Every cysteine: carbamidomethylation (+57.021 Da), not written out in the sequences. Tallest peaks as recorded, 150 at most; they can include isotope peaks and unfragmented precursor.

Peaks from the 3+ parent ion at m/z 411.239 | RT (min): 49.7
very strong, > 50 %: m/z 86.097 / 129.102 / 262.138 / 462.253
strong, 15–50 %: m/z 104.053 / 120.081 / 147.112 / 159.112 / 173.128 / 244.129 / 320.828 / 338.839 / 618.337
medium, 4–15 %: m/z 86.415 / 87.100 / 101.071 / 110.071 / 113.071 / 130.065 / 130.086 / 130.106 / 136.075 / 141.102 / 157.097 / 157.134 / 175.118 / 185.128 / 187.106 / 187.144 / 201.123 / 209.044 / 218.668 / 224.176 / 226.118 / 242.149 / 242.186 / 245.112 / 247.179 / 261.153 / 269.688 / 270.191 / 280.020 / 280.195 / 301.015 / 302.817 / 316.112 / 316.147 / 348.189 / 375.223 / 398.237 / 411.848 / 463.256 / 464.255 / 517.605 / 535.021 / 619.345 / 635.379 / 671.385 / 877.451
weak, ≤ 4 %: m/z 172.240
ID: LKLAGMGVSIDK (0.99)
Calculated monoisotopic mass: 1230.7006 Da
Backbone bonds with an ion: 8 of 11
Organism: Nitrospira moscoviensis
Order not fixed by the main ion series: L1-K2, A4-M6
What each peak is: 129.102 -> y1-H2O+ | 86.097 -> immonium L/I | 262.138 -> y2+ | 462.253 -> y4+ | 173.128 -> SI-CO internal | 104.053 -> immonium M | 147.112 -> y1+ | 244.129 -> y2-H2O+ | 618.337 -> y6+ | 159.112 -> VS-CO internal | 130.086 -> y1-NH3+ | 201.123 -> SI internal | 375.223 -> y3+ | 463.256 -> y4+ 13C | 619.345 -> y6+ 13C | 245.112 -> y2-NH3+ | 157.097 -> GV internal | 316.147 -> SID internal | 671.385 -> b7+ | 242.186 -> b2+ | 242.149 -> LAG internal | 185.128 -> LA internal | 157.134 -> LA-CO internal | 877.451 -> y9+ | 87.100 -> immonium L/I 13C | 224.176 -> b2-H2O+ | 130.106 -> y1-H2O+ 13C | 187.106 -> VS internal | 464.255 -> y4+ 13C2

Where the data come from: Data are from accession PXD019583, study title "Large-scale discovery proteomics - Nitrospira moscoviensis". Species: Nitrospira moscoviensis. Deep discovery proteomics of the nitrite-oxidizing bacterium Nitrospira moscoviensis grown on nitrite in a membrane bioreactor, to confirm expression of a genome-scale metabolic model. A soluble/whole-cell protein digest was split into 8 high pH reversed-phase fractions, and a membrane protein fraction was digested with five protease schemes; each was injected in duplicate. Sample conditions: run type: fraction series; strain: M-1; genome: NZ_CP011801.1; material: cells; medium: NOB mineral salts medium with nitrite; setting: membrane bioreactor, steady state; extract: soluble protein fraction, high pH reversed-phase fractionated; fraction: high pH fraction 6. Digestion: trypsin. Recorded on Q Exactive.